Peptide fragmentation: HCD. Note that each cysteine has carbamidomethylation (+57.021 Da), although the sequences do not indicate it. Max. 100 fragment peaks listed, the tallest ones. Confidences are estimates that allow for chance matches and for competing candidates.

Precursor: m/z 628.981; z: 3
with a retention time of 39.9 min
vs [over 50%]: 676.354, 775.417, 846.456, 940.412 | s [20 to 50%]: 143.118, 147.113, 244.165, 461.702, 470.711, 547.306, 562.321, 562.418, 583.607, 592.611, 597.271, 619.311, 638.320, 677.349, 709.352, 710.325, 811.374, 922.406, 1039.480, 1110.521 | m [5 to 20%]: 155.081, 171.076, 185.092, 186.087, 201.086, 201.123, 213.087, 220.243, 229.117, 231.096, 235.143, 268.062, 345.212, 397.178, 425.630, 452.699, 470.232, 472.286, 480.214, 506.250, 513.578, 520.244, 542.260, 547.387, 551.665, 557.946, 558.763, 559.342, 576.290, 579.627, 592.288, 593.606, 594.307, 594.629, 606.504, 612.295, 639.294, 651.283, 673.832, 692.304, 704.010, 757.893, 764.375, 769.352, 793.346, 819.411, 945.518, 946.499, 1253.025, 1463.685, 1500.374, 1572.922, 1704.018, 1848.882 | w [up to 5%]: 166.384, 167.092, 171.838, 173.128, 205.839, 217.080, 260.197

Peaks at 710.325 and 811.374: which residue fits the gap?
Gap of 101.049 observed, consistent with residue mass 101.048 for threonine (T).

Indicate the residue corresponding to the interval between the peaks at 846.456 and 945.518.
A residue mass of 99.068, that of valine (V), matches the observed gap of 99.062.

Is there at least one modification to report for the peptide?
None.

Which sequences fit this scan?
NTQHGTATEVAVETTTPK
Confidence in the match: almost certain, 99%

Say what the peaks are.
y(1) at 147.113, internal-EV-CO at 201.123, internal-TE-H2O at 213.087, internal-EV at 229.117, internal-TE at 231.096, y(2) at 244.165, y(3) at 345.212, b(8)-H2O^2+ at 397.178, b(9)-H2O^2+ at 461.702, b(9)^2+ at 470.711, b(10)^2+ at 520.244, y(5) at 547.306, b(6) at 639.294, y(6) at 676.354, b(7)-H2O at 692.304, b(7) at 710.325, y(7) at 775.417, b(8)-H2O at 793.346, b(8) at 811.374, y(8) at 846.456, b(9)-H2O at 922.406, b(9) at 940.412, y(9) at 945.518, b(10) at 1039.480, b(11) at 1110.521

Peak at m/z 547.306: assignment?
That's y(5) at m/z 547.306, in other words the last 5 residues (TTTPK), charge 1+.

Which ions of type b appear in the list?
b6, b7, b8, b9, b10 and b11.

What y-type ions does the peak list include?
y1, y2, y3, y5, y6, y7, y8 and y9.